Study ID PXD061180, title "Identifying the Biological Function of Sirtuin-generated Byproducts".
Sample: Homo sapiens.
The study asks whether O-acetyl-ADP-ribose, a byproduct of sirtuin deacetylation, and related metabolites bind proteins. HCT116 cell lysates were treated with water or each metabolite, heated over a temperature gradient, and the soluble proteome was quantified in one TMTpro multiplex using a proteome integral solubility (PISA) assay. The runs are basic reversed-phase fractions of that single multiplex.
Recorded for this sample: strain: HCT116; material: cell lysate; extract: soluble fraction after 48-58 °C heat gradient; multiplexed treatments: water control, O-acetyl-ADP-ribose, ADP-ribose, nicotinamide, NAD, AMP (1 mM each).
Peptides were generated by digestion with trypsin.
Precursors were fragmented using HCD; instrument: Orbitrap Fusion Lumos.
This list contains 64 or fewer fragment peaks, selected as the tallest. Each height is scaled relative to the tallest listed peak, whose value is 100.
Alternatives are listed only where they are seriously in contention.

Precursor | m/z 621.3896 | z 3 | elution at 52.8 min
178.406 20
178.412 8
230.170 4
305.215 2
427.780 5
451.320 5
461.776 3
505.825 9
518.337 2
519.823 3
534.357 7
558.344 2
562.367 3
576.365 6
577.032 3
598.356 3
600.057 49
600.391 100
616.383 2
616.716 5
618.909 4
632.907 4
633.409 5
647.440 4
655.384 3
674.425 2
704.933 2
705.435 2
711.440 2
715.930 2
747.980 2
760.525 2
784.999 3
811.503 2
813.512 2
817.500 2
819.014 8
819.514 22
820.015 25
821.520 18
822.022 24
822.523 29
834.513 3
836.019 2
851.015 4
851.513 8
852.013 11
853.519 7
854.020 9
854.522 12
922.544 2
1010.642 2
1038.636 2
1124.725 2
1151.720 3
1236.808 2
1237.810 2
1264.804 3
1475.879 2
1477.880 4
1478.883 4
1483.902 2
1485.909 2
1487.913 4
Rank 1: (tmtpro)-GRPGPIGVLLM(ox)K(tmtpro) [90%]
Elemental formula: C72[13C]14H150N18[15N]4O20S; Share of listed intensity explained: 44%; Bond coverage: 5 of 11; From protein: Tight junction protein 2 (TJP2, Q9UDY2); Precursor neutral mass: 1861.147 Da; Order taken from the database: G1-R2, P3-V8
Identified fragments: precursor-CH4SO+++ isotope at 600.39, precursor-CH4SO+++ at 600.06, y2-CH4SO at 534.36, b9++ at 576.37, b10++ isotope at 633.41, y1 at 451.32, b10++ at 632.91, y3-CH4SO at 647.44, b8++ at 519.82, b7-NH3++ at 461.78, b4-NH3 at 655.38, b10 at 1264.80, y2 at 598.36, b9 at 1151.72, y4-CH4SO at 760.53, y3 at 711.44, a8 at 1010.64, tag ion at 305.22, b2 at 518.34, a10 isotope at 1237.81, a10 at 1236.81, y11-NH3 at 1483.90, b8 at 1038.64, b7-NH3 at 922.54